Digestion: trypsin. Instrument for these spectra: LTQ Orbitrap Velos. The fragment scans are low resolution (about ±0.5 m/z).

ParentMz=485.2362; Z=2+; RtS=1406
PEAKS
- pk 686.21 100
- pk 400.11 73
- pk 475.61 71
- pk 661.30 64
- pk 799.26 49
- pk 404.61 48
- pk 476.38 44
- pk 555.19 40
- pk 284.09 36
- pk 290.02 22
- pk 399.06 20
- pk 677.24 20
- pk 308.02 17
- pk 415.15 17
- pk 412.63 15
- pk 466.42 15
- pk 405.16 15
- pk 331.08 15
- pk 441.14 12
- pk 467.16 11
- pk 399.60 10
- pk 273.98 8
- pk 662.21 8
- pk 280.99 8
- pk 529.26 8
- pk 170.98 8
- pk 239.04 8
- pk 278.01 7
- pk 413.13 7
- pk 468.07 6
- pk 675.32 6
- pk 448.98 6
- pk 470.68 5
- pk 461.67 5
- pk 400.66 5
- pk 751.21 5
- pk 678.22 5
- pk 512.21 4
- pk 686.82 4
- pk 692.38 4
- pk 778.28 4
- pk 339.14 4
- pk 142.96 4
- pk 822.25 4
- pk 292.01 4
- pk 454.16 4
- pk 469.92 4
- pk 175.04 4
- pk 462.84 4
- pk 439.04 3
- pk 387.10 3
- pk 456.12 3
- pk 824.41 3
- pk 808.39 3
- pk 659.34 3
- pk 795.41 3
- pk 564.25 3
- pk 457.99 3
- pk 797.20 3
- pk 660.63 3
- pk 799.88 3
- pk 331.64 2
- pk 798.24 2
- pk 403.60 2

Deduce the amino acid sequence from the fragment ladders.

The precursor m/z of 485.2362 at charge 2+ translates to a neutral mass of 968.458 Da.

The y ions, taken from the C-terminus, build up from water plus a proton (19.018):
y1 175.04: +156.02 = R
y3 441.14: +266.10 = tentatively C + Y, or E + H, order unknown
y4 555.19: +114.05 = N
y5 686.21: +131.02 = M
y6 799.26: +113.05 = L/I
Difference between MH+ and the last y ion: 170.21 = tentatively A + V, or G + L/I, order unknown

b ions: N-terminus first, starting mass one proton (1.007):
b2 170.98: +169.97 = tentatively A + V, or G + L/I, order unknown
b3 284.09: +113.11 = L/I
b4 415.15: +131.06 = M
b5 529.26: +114.11 = N
b6 692.38: +163.12 = Y
b7 795.41: +103.03 = C
What is left from the last b ion to MH+ less water: 156.04 = R

From these steps alone: {169.97}LMNYCR. L = Leu or Ile.

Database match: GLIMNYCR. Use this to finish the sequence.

169.97: GL, 170.106 by calculation
Total: 968.457 Da calculated, 968.458 Da from the precursor.

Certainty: high, 99%
Interpreted peaks:
170.98	b2+
175.04	y1+
284.09	b3+
400.11	y6++
415.15	b4+
441.14	y3+
512.21	b5-NH3+
529.26	b5+
555.19	y4+
675.32	b6-NH3+
686.21	y5+
692.38	b6+
778.28	b7-NH3+
795.41	b7+
799.26	y6+